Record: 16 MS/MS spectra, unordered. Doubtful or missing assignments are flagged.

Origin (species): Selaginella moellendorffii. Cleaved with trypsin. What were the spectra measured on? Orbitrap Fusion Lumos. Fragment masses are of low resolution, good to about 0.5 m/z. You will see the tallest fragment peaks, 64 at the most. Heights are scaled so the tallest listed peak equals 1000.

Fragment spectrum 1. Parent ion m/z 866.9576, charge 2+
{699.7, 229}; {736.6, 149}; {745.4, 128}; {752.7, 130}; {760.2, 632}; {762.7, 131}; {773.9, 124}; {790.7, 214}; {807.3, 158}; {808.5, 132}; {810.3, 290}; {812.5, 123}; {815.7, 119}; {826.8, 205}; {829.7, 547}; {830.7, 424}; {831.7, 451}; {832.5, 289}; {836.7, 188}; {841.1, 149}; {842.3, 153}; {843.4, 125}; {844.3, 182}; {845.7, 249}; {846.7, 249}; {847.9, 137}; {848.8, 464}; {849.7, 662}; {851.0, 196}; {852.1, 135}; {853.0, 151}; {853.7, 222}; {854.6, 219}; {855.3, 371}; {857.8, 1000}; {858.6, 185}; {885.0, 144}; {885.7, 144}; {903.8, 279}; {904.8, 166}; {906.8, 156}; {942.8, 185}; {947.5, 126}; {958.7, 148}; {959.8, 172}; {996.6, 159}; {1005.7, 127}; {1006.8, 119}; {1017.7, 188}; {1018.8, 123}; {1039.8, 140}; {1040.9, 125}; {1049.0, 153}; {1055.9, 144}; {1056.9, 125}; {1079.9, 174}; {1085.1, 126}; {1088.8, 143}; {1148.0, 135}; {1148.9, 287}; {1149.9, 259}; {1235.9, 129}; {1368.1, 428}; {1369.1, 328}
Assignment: unknown

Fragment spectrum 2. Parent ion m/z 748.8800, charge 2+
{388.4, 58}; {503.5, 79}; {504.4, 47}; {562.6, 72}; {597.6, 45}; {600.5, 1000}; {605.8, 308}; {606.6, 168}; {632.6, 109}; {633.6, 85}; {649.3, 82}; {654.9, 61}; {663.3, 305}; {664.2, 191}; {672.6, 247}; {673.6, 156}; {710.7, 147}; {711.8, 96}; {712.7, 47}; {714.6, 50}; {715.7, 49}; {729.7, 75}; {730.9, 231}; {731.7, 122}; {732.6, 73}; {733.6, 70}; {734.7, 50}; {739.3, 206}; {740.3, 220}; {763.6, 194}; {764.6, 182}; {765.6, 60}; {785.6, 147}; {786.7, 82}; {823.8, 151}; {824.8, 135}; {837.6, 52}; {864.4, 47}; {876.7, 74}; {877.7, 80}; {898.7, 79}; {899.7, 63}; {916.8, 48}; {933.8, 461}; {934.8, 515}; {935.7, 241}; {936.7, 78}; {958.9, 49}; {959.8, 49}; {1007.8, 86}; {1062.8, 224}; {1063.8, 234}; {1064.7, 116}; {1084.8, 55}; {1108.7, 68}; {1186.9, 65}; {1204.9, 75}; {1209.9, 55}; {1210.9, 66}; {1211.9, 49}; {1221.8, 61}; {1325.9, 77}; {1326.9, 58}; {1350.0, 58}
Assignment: GLDFEGLMEDLKK with an M+2 precursor (prob. 99%)
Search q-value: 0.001
Fragment assignments: 388.4 -> y3; 503.5 -> y4; 632.6 -> y5; 763.6 -> y6; 876.7 -> y7; 933.8 -> y8; 1062.8 -> y9; 1209.9 -> y10; 605.8 -> y10++; 562.6 -> b5; 916.8 -> y8-NH3; 710.7 -> y12-H2O++; 714.6 -> b7-H2O; 739.3 -> parent-H2O++

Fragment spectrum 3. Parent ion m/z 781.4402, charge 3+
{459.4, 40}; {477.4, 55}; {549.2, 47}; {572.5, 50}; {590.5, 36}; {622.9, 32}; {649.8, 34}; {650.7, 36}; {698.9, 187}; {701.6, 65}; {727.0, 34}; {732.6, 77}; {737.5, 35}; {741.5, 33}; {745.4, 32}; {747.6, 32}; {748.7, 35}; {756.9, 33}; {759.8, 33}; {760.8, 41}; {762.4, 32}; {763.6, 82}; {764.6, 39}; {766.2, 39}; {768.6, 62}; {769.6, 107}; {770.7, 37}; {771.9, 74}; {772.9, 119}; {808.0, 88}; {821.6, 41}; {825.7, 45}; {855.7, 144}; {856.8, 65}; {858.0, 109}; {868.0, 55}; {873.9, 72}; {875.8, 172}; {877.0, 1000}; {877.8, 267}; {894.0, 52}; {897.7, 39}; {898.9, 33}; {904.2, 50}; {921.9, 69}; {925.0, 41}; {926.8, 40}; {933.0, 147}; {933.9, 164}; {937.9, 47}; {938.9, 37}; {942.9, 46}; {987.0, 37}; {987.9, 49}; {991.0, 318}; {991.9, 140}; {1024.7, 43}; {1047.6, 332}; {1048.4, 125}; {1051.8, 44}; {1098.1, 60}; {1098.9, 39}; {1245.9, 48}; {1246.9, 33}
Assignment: FTIDIPSDIKDIKPGQDVLVK with an M+1 precursor (prob. 98%)
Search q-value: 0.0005
From protein: Aconitate hydratase (SELMODRAFT_133937, D8T7Z2)
Residues: 848-868
Fragment assignments: 701.6 -> y6; 855.7 -> y8; 549.2 -> y10++; 877.0 -> y16++; 933.0 -> y17++; 991.0 -> y18++; 1047.6 -> y19++; 698.9 -> y19+++; 477.4 -> b4; 590.5 -> b5; 1245.9 -> b11; 459.4 -> b4-H2O; 572.5 -> b5-H2O; 856.8 -> y8 isotope; 1246.9 -> b11 isotope

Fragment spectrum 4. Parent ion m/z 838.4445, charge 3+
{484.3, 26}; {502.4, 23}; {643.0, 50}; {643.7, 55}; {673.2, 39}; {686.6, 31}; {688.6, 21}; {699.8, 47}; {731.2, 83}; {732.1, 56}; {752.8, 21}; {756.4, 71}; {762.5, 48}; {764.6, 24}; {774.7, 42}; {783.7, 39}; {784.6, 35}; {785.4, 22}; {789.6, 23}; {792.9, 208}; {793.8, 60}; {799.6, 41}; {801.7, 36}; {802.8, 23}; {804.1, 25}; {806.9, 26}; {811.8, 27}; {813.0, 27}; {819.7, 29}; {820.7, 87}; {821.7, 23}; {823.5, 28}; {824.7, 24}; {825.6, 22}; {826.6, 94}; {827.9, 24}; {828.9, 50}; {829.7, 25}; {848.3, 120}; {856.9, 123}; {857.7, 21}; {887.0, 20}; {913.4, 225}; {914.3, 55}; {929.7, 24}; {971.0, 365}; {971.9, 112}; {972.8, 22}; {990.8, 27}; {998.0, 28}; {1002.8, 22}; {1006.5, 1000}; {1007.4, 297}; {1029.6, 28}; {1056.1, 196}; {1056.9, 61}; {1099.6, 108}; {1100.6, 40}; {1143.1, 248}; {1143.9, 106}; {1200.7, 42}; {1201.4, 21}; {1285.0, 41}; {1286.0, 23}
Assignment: LDSSVADIQGELPSEDLN(deam)AVALKK (prob. 90%)
Fragment assignments: 764.6 -> y14++; 792.9 -> y15++; 856.9 -> y16++; 913.4 -> y17++; 971.0 -> y18++; 1006.5 -> y19++; 1056.1 -> y20++; 1099.6 -> y21++; 1143.1 -> y22++; 848.3 -> y16-H2O++ or y16-NH3++

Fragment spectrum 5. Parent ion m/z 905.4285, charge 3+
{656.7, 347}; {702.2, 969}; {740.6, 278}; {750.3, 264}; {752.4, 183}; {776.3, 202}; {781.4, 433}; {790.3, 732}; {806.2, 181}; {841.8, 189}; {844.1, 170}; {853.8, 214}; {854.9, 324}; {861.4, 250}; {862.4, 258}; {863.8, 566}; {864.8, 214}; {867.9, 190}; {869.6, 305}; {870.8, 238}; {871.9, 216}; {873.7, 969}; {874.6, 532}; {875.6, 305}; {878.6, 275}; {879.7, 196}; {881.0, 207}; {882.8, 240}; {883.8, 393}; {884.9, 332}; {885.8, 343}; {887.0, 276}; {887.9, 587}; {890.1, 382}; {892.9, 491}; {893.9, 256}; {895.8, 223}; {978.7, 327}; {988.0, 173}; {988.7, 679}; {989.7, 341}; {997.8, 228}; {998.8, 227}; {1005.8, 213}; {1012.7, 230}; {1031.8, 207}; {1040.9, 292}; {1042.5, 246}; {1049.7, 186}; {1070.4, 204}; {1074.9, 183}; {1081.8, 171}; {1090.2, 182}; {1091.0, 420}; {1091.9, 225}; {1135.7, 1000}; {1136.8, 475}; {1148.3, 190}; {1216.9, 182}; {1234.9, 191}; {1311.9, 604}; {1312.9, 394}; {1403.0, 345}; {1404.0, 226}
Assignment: DRPDPVTNEWTPAVFDPAAVDNMR with an M+1 precursor (prob. 70%); or DRPDPVTN(deam)EWTPAVFDPAAVDNMR (prob. 20%)
The extra dalton could be deamidation or an isotope peak.
From protein: glycerol-3-phosphate 1-O-acyltransferase (SELMODRAFT_132845, D8T681)
Residues: 221-244
Fragment assignments (top candidate): 873.7 -> y8; 988.7 -> y9; 1135.7 -> y10; 1234.9 -> y11; 1403.0 -> y13; 702.2 -> y13++; 895.8 -> b8; 1311.9 -> b11; 656.7 -> b11++; 740.6 -> b13++; 790.3 -> b14++; 863.8 -> b15++; 1040.9 -> b19++; 1090.2 -> b20++; 878.6 -> b8-NH3; 1031.8 -> b19-H2O++; 874.6 -> y8 isotope; 879.7 -> b8-NH3 isotope; 989.7 -> y9 isotope; 1136.8 -> y10 isotope; 1312.9 -> b11 isotope; 1404.0 -> y13 isotope

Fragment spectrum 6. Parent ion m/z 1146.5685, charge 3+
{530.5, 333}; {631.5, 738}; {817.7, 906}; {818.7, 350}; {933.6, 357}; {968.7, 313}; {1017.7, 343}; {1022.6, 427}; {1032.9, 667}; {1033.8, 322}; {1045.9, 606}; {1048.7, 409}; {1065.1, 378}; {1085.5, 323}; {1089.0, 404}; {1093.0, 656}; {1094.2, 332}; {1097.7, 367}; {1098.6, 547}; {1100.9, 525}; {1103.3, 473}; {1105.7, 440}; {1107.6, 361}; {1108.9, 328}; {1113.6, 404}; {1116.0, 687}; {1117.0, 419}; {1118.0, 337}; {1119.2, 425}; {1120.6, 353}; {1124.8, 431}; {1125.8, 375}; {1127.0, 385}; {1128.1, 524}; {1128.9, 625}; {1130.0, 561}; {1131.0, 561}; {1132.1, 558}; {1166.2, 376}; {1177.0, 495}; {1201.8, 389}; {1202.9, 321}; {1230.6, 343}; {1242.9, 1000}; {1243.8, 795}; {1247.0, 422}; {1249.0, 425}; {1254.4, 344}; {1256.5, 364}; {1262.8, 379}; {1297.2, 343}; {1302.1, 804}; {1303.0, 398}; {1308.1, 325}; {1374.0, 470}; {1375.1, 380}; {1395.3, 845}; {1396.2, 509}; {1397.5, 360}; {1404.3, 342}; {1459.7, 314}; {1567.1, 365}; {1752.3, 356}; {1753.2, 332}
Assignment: LISEAGGEN(deam)PEAGDLLGQLAGAMPQSISVTPEER (prob. 50%); or LISEAGGENPEAGDLLGQ(deam)LAGAMPQSISVTPEER (prob. 15%); or LISEAGGENPEAGDLLGQLAGAMPQSISVTPEER with an M+1 precursor (prob. 5%); or anything else (prob. 30%)
The extra dalton could be deamidation or an isotope peak.
Fragment assignments (top candidate): 530.5 -> y4; 631.5 -> y5; 817.7 -> y7; 1017.7 -> y9; 1242.9 -> y11; 1374.0 -> y12; 933.6 -> b19++; 1404.3 -> b29++; 1098.6 -> b11 or b23++; 818.7 -> y7 isotope; 1243.8 -> y11 isotope; 1375.1 -> y12 isotope

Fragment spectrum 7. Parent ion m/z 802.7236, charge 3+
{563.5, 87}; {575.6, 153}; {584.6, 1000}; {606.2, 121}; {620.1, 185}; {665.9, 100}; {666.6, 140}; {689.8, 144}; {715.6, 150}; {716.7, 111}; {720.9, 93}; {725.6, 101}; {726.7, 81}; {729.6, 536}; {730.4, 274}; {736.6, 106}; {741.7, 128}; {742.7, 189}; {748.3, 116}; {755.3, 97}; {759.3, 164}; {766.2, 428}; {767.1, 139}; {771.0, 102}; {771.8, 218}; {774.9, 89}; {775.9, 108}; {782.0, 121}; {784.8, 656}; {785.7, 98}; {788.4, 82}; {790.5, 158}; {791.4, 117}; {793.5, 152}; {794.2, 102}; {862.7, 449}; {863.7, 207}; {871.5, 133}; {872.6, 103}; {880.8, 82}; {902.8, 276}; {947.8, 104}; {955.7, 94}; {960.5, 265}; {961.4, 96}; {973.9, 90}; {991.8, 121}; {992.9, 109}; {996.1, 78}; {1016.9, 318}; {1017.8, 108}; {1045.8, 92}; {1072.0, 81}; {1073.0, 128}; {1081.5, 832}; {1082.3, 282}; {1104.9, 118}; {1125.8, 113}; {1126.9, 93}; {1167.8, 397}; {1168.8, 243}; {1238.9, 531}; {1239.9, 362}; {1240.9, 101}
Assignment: LMEIDSEHLGIPDTEYQSSIK with an M+1 precursor (prob. 70%); or LMEIDSEHLGIPDTEYQ(deam)SSIK (prob. 25%)
The extra dalton could be deamidation or an isotope peak.
Fragment assignments (top candidate): 725.6 -> y6; 1167.8 -> y10; 584.6 -> y10++; 902.8 -> y16++; 1016.9 -> y18++; 1081.5 -> y19++; 1125.8 -> b10; 563.5 -> b10++; 1238.9 -> b11; 620.1 -> b11++; 955.7 -> y8 or b8; 1126.9 -> b10 isotope; 1168.8 -> y10 isotope; 1239.9 -> b11 isotope

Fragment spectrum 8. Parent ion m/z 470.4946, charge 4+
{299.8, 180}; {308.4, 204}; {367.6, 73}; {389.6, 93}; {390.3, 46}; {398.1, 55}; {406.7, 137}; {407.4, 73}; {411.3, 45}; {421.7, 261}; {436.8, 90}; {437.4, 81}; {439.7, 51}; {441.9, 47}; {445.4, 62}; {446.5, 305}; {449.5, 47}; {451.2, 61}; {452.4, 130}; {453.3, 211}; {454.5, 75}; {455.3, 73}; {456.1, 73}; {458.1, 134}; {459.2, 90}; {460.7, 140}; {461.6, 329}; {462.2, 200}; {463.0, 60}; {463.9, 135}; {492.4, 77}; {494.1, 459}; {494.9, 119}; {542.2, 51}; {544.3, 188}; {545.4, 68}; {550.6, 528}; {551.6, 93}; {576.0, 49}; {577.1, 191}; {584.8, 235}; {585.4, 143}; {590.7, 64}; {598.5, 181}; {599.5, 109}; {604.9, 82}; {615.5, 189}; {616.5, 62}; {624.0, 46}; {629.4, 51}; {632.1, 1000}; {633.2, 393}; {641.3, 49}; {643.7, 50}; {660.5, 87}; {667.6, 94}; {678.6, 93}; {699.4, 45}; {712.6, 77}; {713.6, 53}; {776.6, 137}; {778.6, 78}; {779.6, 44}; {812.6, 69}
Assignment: no confident match

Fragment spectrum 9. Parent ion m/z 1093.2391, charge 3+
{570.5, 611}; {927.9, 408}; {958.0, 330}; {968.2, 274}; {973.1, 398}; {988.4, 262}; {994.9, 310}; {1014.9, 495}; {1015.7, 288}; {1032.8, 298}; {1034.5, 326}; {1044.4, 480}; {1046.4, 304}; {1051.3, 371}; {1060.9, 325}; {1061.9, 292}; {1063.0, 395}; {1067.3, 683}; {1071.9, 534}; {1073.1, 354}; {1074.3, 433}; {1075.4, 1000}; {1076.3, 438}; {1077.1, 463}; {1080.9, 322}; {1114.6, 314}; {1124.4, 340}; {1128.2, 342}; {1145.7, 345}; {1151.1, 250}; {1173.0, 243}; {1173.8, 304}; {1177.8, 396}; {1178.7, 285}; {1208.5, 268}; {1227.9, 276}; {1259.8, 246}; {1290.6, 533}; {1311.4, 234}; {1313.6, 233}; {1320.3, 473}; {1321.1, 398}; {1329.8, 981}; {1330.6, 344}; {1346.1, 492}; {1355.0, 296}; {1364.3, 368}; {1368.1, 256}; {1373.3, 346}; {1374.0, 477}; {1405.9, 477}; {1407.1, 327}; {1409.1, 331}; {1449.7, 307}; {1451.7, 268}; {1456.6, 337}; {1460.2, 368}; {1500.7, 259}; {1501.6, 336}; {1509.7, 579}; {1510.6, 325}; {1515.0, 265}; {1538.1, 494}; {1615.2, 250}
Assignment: ANYLASPPLVVAYALAGTVDIDFDTEPIGVGK with an M+1 precursor (prob. 55%); or AN(deam)YLASPPLVVAYALAGTVDIDFDTEPIGVGK (prob. 20%); or anything else (prob. 25%)
The extra dalton could be deamidation or an isotope peak.
Fragment assignments (top candidate): 570.5 -> y6; 1063.0 -> y10; 1177.8 -> y11; 1405.9 -> y13; 1615.2 -> b16; 1173.0 -> b23-H2O++; 927.9 -> b9 or b19-H2O++; 1178.7 -> y11 isotope; 1407.1 -> y13 isotope

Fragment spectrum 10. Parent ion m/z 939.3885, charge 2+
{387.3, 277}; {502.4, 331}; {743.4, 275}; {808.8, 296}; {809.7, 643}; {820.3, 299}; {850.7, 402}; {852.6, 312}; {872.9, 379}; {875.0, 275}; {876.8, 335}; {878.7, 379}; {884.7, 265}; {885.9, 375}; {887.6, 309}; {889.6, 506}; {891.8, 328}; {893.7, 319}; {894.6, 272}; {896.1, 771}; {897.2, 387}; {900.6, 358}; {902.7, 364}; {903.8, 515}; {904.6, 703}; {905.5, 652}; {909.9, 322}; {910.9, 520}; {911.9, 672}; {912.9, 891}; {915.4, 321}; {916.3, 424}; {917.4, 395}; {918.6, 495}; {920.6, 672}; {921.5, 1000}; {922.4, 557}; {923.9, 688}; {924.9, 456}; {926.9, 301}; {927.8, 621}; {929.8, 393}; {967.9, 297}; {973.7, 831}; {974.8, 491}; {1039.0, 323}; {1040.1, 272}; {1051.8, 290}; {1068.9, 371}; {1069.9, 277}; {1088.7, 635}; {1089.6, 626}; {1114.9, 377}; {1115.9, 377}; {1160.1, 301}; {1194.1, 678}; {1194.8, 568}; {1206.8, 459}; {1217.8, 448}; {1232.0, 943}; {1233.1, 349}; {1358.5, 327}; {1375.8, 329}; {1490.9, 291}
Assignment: DEDNWEDPLNFDPDR with an M+1 precursor (prob. 99%)
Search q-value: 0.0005
Fragment assignments: 387.3 -> y3; 502.4 -> y4; 876.8 -> y7; 973.7 -> y8; 1088.7 -> y9; 1217.8 -> y10; 904.6 -> b7; 1375.8 -> b11; 1490.9 -> b12; 974.8 -> y8 isotope

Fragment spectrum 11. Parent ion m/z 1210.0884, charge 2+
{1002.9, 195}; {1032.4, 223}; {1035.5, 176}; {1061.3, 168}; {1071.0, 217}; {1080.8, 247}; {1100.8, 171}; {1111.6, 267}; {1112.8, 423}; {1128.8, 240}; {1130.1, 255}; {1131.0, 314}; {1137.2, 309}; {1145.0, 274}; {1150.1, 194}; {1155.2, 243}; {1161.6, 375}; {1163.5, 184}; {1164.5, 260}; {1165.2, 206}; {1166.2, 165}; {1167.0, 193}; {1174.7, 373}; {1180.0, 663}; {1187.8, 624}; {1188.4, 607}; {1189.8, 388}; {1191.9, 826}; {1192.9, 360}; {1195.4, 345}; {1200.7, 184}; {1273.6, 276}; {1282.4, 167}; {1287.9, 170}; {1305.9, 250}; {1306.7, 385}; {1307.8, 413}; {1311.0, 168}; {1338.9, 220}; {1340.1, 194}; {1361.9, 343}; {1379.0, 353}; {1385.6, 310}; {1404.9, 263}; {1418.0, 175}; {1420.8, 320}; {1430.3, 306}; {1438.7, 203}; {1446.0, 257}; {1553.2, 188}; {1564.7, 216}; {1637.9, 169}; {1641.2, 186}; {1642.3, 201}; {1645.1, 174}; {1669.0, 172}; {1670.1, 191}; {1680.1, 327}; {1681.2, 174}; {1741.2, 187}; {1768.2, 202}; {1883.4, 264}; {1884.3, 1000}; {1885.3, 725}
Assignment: YNANLYSPRPESYIVDTDTAK with an M+2 precursor (prob. 20%); or YNAN(deam)LYSPRPESYIVDTDTAK with an M+1 precursor (prob. 10%); or anything else (prob. 70%)
The extra dalton could be deamidation or an isotope peak.
Fragment assignments (top candidate): 1112.8 -> y10

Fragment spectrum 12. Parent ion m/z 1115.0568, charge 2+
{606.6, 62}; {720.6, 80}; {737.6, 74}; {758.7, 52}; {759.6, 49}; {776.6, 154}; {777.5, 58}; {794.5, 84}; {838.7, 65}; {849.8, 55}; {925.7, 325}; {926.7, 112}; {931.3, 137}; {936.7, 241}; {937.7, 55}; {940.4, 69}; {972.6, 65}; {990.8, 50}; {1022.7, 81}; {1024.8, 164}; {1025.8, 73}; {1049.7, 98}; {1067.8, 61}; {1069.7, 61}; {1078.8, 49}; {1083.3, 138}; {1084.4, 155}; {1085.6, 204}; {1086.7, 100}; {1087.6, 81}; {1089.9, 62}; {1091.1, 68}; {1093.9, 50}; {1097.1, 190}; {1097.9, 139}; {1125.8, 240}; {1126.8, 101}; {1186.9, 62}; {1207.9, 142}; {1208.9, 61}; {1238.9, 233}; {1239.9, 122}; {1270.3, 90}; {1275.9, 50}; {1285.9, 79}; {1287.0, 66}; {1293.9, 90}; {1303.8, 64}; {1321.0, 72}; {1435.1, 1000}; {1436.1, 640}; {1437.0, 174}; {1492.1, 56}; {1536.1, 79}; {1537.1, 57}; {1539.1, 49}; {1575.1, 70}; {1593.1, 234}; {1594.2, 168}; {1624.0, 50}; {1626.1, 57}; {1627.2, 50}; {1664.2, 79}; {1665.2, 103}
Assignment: WYSQAGTPVLTVSTAYDAAAR with an M+1 precursor (prob. 99%)
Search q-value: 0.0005
Fragment assignments: 737.6 -> y7; 838.7 -> y8; 925.7 -> y9; 1024.8 -> y10; 1125.8 -> y11; 1238.9 -> y12; 1435.1 -> y14; 1536.1 -> y15; 1593.1 -> y16; 1664.2 -> y17; 940.4 -> y19++; 794.5 -> b7; 990.8 -> b9; 1303.8 -> b12; 1492.1 -> b14; 720.6 -> y7-NH3; 1321.0 -> y13-NH3; 1575.1 -> y16-H2O; 931.3 -> y19-H2O++; 776.6 -> b7-H2O; 972.6 -> b9-H2O; 1186.9 -> b11-H2O; 1285.9 -> b12-H2O; 1275.9 -> a12; 926.7 -> y9 isotope; 1025.8 -> y10 isotope; 1126.8 -> y11 isotope; 1239.9 -> y12 isotope; 1436.1 -> y14 isotope; 1537.1 -> y15 isotope; 1594.2 -> y16 isotope

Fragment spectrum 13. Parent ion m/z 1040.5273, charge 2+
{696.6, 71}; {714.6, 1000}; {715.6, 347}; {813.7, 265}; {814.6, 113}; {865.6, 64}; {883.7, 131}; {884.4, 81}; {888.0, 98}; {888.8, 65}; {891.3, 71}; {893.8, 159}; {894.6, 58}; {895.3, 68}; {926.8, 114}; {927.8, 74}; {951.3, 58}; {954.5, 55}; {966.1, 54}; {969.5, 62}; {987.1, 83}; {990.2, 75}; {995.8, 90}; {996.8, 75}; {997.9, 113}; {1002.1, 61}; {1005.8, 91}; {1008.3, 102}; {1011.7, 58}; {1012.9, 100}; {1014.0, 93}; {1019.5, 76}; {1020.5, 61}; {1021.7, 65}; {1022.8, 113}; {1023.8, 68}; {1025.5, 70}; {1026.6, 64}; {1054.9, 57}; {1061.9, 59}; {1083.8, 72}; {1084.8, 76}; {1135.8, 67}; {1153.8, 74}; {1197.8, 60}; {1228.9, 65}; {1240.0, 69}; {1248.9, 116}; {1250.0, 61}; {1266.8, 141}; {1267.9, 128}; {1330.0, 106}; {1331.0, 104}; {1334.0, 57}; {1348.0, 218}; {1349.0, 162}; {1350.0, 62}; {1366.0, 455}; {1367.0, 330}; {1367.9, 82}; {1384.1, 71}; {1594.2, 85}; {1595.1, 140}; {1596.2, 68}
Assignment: FSM(ox)QDAGSSLLLVPGLEGNK with an M+1 precursor (prob. 85%); or anything else (prob. 15%)
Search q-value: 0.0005
From protein: 4-coumarate--CoA ligase (SELMODRAFT_272150, D8T4S9)
Residues: 103-122
Fragment assignments: 714.6 -> y7; 813.7 -> y8; 926.8 -> y9; 1240.0 -> y12; 1384.1 -> y14; 1153.8 -> b11; 1266.8 -> b12; 1366.0 -> b13; 1022.8 -> y10-NH3; 1348.0 -> b13-H2O; 715.6 -> y7 isotope; 814.6 -> y8 isotope; 927.8 -> y9 isotope; 1023.8 -> y10-NH3 isotope; 1267.9 -> b12 isotope; 1349.0 -> b13-H2O isotope; 1367.0 -> b13 isotope

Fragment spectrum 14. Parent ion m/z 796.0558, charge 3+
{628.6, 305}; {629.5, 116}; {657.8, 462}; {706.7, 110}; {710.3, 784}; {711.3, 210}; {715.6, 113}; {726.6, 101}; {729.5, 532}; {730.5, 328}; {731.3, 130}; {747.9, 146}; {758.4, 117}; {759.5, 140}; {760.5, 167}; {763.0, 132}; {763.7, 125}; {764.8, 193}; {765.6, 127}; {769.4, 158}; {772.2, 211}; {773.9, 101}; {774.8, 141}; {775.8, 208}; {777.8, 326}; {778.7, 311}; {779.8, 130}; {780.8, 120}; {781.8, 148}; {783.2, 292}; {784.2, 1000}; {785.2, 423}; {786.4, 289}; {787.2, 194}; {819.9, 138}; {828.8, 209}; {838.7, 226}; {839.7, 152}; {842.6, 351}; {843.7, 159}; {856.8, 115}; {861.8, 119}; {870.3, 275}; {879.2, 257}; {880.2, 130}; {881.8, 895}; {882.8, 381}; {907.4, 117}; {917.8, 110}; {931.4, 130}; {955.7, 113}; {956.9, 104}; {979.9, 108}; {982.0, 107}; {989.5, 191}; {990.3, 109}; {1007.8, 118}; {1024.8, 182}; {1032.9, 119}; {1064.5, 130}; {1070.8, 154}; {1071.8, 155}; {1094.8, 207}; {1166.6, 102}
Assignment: EQLDKEIGEGSQDLLTGYSSSK with an M+2 precursor (prob. 95%)
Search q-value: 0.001
Fragment assignments: 628.6 -> y6; 729.5 -> y7; 842.6 -> y8; 955.7 -> y9; 1070.8 -> y10; 1007.8 -> y19++; 1064.5 -> y20++; 657.8 -> b12++; 715.6 -> b13++; 772.2 -> b14++; 828.8 -> b15++; 879.2 -> b16++; 989.5 -> b18++; 1032.9 -> b19++; 629.5 -> y6 isotope; 730.5 -> y7 isotope; 843.7 -> y8 isotope

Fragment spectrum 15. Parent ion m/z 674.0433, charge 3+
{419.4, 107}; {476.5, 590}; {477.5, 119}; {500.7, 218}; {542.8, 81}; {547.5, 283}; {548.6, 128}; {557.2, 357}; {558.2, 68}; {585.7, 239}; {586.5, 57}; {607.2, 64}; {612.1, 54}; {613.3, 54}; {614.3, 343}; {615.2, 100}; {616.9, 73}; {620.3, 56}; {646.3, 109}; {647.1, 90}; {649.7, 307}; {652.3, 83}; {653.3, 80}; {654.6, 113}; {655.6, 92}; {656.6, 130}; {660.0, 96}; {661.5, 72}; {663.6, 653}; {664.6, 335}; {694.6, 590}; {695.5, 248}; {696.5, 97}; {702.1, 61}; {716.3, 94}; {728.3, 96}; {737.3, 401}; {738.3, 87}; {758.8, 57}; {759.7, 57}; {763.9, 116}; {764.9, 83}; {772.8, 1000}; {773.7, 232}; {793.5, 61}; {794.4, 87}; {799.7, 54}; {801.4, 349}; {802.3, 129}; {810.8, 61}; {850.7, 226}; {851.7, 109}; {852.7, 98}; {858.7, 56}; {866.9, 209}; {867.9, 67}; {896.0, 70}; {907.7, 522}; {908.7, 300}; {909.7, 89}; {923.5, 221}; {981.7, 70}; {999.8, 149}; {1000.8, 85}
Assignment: EALKEPIAFLGGVFAGMLR with an M+1 precursor (prob. 99%)
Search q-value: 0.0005
Fragment assignments: 419.4 -> y3; 476.5 -> y4; 547.5 -> y5; 694.6 -> y6; 793.5 -> y7; 850.7 -> y8; 907.7 -> y9; 620.3 -> y12++; 999.8 -> b9; 500.7 -> b9++; 557.2 -> b10++; 585.7 -> b11++; 614.3 -> b12++; 663.6 -> b13++; 737.3 -> b14++; 772.8 -> b15++; 801.4 -> b16++; 866.9 -> b17++; 923.5 -> b18++; 981.7 -> b9-H2O; 654.6 -> b13-H2O++; 728.3 -> b14-H2O++; 477.5 -> y4 isotope; 548.6 -> y5 isotope; 695.5 -> y6 isotope; 851.7 -> y8 isotope; 908.7 -> y9 isotope; 1000.8 -> b9 isotope

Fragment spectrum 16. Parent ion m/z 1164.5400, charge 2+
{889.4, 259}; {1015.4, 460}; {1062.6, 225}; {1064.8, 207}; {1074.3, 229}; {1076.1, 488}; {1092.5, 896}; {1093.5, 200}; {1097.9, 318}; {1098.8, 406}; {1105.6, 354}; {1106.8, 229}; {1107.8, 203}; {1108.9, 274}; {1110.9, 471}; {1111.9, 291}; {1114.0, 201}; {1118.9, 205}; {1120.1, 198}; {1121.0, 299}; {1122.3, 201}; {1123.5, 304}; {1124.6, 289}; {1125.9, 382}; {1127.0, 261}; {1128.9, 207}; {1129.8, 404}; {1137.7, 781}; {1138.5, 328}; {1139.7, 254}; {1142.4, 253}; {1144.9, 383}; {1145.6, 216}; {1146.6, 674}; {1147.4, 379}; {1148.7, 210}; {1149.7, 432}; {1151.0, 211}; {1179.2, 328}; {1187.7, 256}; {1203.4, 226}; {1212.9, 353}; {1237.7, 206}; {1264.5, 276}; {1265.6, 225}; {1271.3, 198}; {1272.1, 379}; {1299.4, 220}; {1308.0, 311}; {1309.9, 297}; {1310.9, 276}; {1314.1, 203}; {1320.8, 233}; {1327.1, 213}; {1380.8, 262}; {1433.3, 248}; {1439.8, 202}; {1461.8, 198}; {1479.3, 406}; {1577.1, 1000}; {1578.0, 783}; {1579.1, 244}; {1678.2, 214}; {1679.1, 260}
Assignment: DGSLNYTPVDDSNPWWSVFK with an M+1 precursor (prob. 65%); or anything else (prob. 35%)
Fragment assignments: 1380.8 -> y11; 1062.6 -> b10; 1264.5 -> b12